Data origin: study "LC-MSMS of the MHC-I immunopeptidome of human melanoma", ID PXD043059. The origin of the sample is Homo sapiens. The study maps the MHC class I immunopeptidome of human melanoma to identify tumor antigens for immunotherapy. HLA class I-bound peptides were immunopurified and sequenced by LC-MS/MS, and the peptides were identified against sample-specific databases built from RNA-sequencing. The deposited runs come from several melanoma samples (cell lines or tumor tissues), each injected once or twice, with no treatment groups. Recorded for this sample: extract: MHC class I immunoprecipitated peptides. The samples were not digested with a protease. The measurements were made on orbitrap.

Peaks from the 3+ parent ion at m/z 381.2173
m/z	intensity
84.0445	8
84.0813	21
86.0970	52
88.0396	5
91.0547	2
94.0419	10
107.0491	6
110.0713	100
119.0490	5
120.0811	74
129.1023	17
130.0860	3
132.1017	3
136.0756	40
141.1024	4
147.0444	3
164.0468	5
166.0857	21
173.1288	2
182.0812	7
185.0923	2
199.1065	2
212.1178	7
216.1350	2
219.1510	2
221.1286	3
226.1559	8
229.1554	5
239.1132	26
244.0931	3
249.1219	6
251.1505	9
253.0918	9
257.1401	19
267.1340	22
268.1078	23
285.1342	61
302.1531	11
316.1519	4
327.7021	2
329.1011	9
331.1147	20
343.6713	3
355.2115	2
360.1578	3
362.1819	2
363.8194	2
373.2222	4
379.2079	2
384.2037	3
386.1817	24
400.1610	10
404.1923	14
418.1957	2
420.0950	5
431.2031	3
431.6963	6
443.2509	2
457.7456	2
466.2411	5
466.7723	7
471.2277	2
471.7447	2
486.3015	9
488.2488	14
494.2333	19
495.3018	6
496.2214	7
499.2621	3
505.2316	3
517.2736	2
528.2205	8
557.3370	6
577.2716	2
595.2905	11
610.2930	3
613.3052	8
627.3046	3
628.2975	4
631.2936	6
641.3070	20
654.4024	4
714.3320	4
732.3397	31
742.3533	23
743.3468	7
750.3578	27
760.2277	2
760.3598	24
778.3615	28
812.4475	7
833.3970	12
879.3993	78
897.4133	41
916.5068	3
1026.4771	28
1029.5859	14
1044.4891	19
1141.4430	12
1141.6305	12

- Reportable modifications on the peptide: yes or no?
  No, there is none to report.

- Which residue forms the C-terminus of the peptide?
  L/I, leucine or isoleucine.

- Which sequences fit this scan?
  #1 KPFDPARTPL (firm)

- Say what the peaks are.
  y1 at 132.1017; y2 at 229.1554; y4 at 486.3015; y5 at 557.3370; y6 at 654.4024; y6^2 at 327.7021; y8 at 916.5068; b2 at 226.1559; b3 at 373.2222; b4 at 488.2488; b7 at 812.4475; b3-H2O at 355.2115; b4-NH3 at 471.2277; imm(K-NH3) at 84.0813; imm(L/I) at 86.0970; imm(D) at 88.0396; imm(F) at 120.0811

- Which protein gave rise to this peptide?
  Breast cancer anti-estrogen resistance protein 1 (BCAR1, P56945), residues 337 to 346.

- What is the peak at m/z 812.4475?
  The peak at m/z 812.4475 is assigned to b7, which represents the first 7 residues (KPFDPAR), charge 1+.